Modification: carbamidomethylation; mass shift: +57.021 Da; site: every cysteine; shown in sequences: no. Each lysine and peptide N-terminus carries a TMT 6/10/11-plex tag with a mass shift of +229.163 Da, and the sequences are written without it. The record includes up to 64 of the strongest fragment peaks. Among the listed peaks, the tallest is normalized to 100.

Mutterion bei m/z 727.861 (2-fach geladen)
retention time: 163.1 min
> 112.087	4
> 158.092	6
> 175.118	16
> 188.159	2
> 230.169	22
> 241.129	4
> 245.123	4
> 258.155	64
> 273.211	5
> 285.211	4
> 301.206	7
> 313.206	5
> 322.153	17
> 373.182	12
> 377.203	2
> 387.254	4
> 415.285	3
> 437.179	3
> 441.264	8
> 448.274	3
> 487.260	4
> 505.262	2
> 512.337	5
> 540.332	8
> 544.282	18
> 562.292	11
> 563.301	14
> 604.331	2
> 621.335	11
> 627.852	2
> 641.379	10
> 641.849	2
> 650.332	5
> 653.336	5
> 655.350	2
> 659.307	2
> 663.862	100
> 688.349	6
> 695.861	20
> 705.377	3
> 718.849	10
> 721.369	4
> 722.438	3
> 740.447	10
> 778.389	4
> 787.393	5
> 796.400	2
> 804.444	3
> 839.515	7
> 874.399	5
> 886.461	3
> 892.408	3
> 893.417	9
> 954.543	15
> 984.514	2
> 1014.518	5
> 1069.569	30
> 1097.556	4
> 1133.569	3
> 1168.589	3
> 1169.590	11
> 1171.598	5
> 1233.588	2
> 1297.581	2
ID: M[+15.9949]QVTVVDDM[+15.9949]R
P(correct): 0.90
Modifications: oxidation on M1 and oxidation on M9
Monoisotopic mass: 1453.7108 Da
Bond coverage: 8 of 9
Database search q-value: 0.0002
Taxon: Chlamydomonas reinhardtii
Observed mass: 1453.707 Da
Order not fixed by the main ion series: V6-D7
Peaks accounted for:
ion	m/z
y1	175.118
y2	322.153
y3	437.179
b1	377.203
b2	505.262
b3	604.331
b4	705.377
b5	804.444
b8	1133.569
y1-NH3	158.092
y2-CH4SO	258.155
y3-CH4SO	373.182
y7-CH4SO	787.393
y8-CH4SO	886.461
y9-CH4SO	1014.518
b2-CH4SO	441.264
b3-CH4SO	540.332
b4-CH4SO	641.379
b4-NH3	688.349
b5-CH4SO	740.447
b6-CH4SO	839.515
b7-CH4SO	954.543
b8-CH4SO	1069.569
precursor-CH4SO^2	695.861
precursor-H2O^2	718.849
imm(R-NH3)	112.087
whole tag	230.169

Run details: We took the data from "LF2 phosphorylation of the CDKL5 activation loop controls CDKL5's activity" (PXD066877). The sample is from Chlamydomonas reinhardtii. Conditions of this sample: method: TMT 6-plex, Q Exactive Plus. Enzymatic digestion was performed using trypsin. The fragments were produced by HCD.